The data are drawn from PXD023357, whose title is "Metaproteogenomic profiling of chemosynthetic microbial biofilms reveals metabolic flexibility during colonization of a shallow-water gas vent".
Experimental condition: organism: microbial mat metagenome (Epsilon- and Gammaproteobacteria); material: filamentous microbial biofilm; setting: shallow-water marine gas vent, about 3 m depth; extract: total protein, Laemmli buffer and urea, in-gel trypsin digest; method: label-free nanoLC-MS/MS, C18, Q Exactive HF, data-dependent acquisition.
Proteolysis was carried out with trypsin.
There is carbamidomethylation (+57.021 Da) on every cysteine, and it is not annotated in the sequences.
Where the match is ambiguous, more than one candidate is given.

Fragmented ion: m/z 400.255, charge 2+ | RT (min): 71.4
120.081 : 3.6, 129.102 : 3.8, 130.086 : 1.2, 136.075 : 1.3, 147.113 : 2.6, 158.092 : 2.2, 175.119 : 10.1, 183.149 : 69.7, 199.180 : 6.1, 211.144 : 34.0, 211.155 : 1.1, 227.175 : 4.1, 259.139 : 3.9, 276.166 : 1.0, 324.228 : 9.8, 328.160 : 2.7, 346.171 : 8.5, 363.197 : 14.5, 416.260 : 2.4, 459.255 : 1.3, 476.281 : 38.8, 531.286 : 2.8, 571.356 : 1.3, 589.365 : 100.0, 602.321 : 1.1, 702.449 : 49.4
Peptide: PLLLSTR (prob. 99%)
Modified residues: none
Share of listed intensity explained: 94%
Neutral mass: 798.495 Da
Order not fixed by the main ion series: none
Interpreted peaks:
120.081 : 3.6 "unassigned", 129.102 : 3.8 "unassigned", 130.086 : 1.2 "unassigned", 136.075 : 1.3 "unassigned", 147.113 : 2.6 "unassigned", 158.092 : 2.2 "y1-NH3", 175.119 : 10.1 "y1", 183.149 : 69.7 "a2", 199.180 : 6.1 "internal LL-CO", 211.144 : 34.0 "b2", 211.155 : 1.1 "unassigned", 227.175 : 4.1 "internal LL", 259.139 : 3.9 "y2-NH3", 276.166 : 1.0 "y2", 324.228 : 9.8 "b3", 328.160 : 2.7 "unassigned", 346.171 : 8.5 "y3-NH3", 363.197 : 14.5 "y3", 416.260 : 2.4 "unassigned", 459.255 : 1.3 "y4-NH3", 476.281 : 38.8 "y4", 531.286 : 2.8 "unassigned", 571.356 : 1.3 "y5-H2O", 589.365 : 100.0 "y5", 602.321 : 1.1 "unassigned", 702.449 : 49.4 "y6"